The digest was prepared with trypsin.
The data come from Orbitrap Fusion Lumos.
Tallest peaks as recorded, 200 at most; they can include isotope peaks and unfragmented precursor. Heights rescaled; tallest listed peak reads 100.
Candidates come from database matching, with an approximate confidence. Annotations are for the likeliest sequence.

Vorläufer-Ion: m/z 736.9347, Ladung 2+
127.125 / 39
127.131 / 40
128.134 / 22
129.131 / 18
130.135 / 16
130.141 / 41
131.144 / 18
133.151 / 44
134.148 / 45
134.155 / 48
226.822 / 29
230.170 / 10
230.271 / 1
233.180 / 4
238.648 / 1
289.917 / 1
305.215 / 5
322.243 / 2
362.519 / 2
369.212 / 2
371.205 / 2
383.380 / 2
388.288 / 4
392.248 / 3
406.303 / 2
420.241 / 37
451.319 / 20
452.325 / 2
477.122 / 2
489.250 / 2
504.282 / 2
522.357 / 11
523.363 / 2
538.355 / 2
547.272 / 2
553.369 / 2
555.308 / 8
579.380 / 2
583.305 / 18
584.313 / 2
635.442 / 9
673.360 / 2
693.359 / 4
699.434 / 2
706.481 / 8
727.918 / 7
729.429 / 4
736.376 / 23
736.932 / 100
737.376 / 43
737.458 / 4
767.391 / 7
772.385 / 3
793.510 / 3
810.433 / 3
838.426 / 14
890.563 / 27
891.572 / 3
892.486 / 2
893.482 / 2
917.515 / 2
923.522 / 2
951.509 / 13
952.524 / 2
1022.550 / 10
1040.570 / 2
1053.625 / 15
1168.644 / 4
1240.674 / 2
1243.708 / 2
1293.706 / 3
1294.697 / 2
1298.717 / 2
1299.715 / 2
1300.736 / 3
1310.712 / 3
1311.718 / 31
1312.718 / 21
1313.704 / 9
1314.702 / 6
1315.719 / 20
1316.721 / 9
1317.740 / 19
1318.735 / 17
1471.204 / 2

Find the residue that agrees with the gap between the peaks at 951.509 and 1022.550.
The gap is 71.041, which matches alanine (A), residue mass 71.037.

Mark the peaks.
reporter (127.125), reporter (127.131), reporter (128.134), reporter (129.131), reporter (130.135), reporter (130.141), reporter (131.144), reporter (133.151), reporter (134.148), reporter (134.155), cleaved tag (305.215), int PSAL (369.212), a1 (392.248), b1 (420.241), y1 (451.319), y1 13C (452.325), y2 (522.357), y2 13C (523.363), a2 (555.308), b2 (583.305), b2 13C (584.313), y3 (635.442), y4 (706.481), p^2 (736.932), b4 (767.391), y5 (793.510), a5 (810.433), b5 (838.426), y6 (890.563), y6 13C (891.572), a6 (923.522), b6 (951.509), b7 (1022.550), y7 (1053.625)

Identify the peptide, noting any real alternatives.
[TMTpro]-DYPSALAK[TMTpro] (99%)

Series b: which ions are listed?
b1, b2, b4, b5, b6 and b7.

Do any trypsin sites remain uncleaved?
No missed sites.